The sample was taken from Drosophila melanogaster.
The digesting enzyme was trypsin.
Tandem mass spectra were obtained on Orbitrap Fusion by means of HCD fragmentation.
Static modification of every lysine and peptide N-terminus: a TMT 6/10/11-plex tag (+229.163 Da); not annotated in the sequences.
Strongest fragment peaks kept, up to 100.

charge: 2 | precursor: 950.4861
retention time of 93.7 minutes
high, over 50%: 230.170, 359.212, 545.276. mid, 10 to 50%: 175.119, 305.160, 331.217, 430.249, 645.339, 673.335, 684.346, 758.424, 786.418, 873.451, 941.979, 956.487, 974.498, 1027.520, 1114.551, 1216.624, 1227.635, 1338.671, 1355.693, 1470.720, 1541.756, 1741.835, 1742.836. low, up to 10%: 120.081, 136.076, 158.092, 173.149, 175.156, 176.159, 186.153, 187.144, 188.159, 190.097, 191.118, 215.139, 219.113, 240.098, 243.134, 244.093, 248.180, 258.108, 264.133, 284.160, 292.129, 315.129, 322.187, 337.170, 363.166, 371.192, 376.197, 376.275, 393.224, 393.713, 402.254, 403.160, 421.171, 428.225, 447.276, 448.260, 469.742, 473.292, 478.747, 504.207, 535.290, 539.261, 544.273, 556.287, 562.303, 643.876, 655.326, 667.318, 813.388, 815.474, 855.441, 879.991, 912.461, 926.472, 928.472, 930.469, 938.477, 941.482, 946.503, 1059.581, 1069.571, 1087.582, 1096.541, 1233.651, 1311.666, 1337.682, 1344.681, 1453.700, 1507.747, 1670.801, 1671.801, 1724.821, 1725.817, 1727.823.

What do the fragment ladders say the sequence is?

For the precursor at m/z 950.4861 in charge state 2+, the neutral mass is 1898.958 Da.

Take water plus a proton (19.018) as the start and read the y series from the C-terminus:
y1 175.119: +156.101 = R
y2 322.187: +147.068 = F
y3 393.224: +71.037 = A
y4 556.287: +163.063 = Y
y5 684.346: +128.059 = Q
y6 813.388: +129.042 = E
y7 926.472: +113.084 = L/I
y8 1027.520: +101.048 = T
y9 1114.551: +87.031 = S
y10 1227.635: +113.084 = L/I
y11 1355.693: +128.058 = Q
y12 1470.720: +115.027 = D
y13 1541.756: +71.036 = A
Subtract the last y ion from the whole peptide (MH+): 358.21 = E with the terminal +229.16

b series (read from the N-terminus; start 1.007, a proton):
b1 359.212: +358.205 = E with the terminal +229.16
b2 430.249: +71.037 = A
b3 545.276: +115.027 = D
b4 673.335: +128.059 = Q
b5 786.418: +113.083 = L/I
b6 873.451: +87.033 = S
b7 974.498: +101.047 = T
b8 1087.582: +113.084 = L/I
b9 1216.624: +129.042 = E
b10 1344.681: +128.057 = Q
b11 1507.747: +163.066 = Y
Last b ion to whole peptide (MH+, less water): 374.21 = a gap that this step does not resolve

It matches EADQLSTLEQYAFR, which is 1898.958 Da by calculation. The masses do not tell L from I, so that choice is not read from the ladders.

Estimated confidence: very strong, 99%
What each peak is: {"y_1": 175.119, "y_2": 322.187, "y_3": 393.224, "y_4": 556.287, "y_5": 684.346, "y_6": 813.388, "y_7": 926.472, "y_8": 1027.520, "y_9": 1114.551, "y_10": 1227.635, "y_11": 1355.693, "y_12": 1470.720, "y_13": 1541.756, "b_1": 359.212, "b_2": 430.249, "b_3": 545.276, "b_4": 673.335, "b_5": 786.418, "b_6": 873.451, "b_7": 974.498, "b_8": 1087.582, "b_9": 1216.624, "b_10": 1344.681, "b_11": 1507.747, "y_1-NH3": 158.092, "y_2-NH3": 305.160, "y_3-NH3": 376.197, "y_4-NH3": 539.261, "y_5-NH3": 667.318, "y_9-H2O": 1096.541, "y_11-H2O": 1337.682, "y_11-NH3": 1338.671, "y_12-NH3": 1453.700, "b_4-H2O": 655.326, "b_6-H2O": 855.441, "b_7-H2O": 956.487, "b_8-H2O": 1069.571, "a_1": 331.217, "a_2": 402.254, "a_4": 645.339, "a_5": 758.424, "a_7": 946.503, "a_8": 1059.581, "parent-H2O++": 941.482, "parent-NH3++": 941.979, "int TL-CO": 187.144, "int AF-CO": 191.118, "int TL": 215.139, "int AF": 219.113, "int EQ-H2O": 240.098, "int LE": 243.134, "int DQ": 244.093, "int EQ": 258.108, "int QY-CO": 264.133, "int QY": 292.129, "int ADQ": 315.129, "int QYA": 363.166, "int LEQ": 371.192, "int EQY-H2O": 403.160, "int EQY": 421.171, "F immonium": 120.081, "Y immonium": 136.076, "whole tag": 230.170}